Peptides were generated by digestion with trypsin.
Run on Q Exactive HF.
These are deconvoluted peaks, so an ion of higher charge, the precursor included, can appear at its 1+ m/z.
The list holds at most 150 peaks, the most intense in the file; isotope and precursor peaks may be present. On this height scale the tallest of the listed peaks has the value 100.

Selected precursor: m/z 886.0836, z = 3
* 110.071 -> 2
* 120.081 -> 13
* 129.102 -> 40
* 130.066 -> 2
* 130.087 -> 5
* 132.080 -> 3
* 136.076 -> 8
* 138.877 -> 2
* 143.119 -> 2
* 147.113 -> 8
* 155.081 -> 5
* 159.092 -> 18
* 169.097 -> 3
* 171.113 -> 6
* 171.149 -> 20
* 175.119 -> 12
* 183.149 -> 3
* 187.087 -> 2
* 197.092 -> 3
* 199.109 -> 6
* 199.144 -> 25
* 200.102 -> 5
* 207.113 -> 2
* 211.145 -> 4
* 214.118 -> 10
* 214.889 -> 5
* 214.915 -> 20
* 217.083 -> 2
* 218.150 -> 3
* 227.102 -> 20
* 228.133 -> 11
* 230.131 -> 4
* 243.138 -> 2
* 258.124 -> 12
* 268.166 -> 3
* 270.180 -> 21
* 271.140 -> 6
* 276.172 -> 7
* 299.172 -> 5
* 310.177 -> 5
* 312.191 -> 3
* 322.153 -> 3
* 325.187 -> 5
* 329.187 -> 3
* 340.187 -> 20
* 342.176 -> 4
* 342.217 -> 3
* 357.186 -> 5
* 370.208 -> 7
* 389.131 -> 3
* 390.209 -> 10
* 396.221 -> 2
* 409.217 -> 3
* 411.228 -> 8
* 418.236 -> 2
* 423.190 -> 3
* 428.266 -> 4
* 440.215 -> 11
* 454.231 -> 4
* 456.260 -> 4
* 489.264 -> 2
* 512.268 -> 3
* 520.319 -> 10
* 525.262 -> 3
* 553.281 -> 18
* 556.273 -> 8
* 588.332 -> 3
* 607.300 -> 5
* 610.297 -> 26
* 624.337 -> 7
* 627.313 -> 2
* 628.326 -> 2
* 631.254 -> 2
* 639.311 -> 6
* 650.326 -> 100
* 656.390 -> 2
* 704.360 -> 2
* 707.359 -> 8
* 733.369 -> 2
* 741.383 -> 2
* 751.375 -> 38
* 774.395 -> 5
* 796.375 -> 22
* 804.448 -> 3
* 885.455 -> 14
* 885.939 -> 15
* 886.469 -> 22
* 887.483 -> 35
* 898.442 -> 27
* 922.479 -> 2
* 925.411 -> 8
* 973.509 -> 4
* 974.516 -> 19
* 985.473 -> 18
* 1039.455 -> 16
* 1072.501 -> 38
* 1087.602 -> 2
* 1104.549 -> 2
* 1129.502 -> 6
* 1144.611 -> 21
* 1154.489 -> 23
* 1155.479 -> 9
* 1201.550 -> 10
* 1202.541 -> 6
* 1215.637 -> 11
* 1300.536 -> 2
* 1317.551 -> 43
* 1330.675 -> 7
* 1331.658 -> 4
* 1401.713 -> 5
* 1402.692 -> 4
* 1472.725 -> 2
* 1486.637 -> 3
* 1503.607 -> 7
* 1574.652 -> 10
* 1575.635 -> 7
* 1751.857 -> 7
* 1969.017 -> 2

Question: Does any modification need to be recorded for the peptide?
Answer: Nope.

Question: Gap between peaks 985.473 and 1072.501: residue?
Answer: A gap of 87.028 fits serine (S), residue mass 87.032.

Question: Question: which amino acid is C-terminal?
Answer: Arginine (R)

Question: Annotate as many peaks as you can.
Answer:
y1 +R: 175.119
y3 +SF: 409.217
y6 +PGS: 650.326
y7 +T: 751.375
y8 +F: 898.442
y9 +S: 985.473
y10 +S: 1072.501
y11 +E: 1201.550
b2 +VN: 214.118
b4 +PE: 440.215
b6 +IA: 624.337
y7-H2O: 733.369
b2-NH3: 197.092
b4-NH3: 423.190
PEI internal: 340.187
SEGD internal: 389.131
NPEI internal: 454.231
PEIAT internal: 512.268
immonium F: 120.081

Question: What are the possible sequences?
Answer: VNPEIATTQSEGDLESSFTPGSSFR
Estimated confidence: 99%

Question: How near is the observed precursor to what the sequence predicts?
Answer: Computed m/z 886.0839, giving -0.4 ppm error.

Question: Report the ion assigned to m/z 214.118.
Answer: The signal at m/z 214.118 is annotated b2: the first 2 residues (VN), charge 1+.